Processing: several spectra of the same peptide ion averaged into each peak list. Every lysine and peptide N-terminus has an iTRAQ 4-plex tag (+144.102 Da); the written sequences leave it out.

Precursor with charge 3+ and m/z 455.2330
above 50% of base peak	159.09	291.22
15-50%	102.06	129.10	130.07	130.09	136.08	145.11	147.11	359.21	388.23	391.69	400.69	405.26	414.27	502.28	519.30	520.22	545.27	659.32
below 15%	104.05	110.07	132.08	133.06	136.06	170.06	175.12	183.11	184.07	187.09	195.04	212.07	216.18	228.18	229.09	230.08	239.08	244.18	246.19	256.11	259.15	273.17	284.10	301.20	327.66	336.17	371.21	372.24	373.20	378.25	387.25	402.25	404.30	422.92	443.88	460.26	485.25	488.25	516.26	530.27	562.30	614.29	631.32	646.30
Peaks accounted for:
  291.22 y1 +K
  405.26 y2 +N
  519.30 y3 +N
  244.18 b1 +V
  359.21 b2 +D
  488.25 b3 +E
  545.27 b4 +G
  659.32 b5 +N
  387.25 y2-H2O
  388.23 y2-NH3
  502.28 y3-NH3
  216.18 a1
  460.26 a3
  631.32 a5
  229.09 NN internal
  102.06 imm. E
  159.09 imm. W
  145.11 whole tag
Matches:
#1 VDEGNWNNK | 99%
Mods: only the fixed ones
Monoisotopic mass: 1362.6772 Da
Explained intensity: 51%
Backbone bonds with an ion: 8 of 8

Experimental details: Organism of origin: Plasmodium falciparum. The fragmentation method was HCD.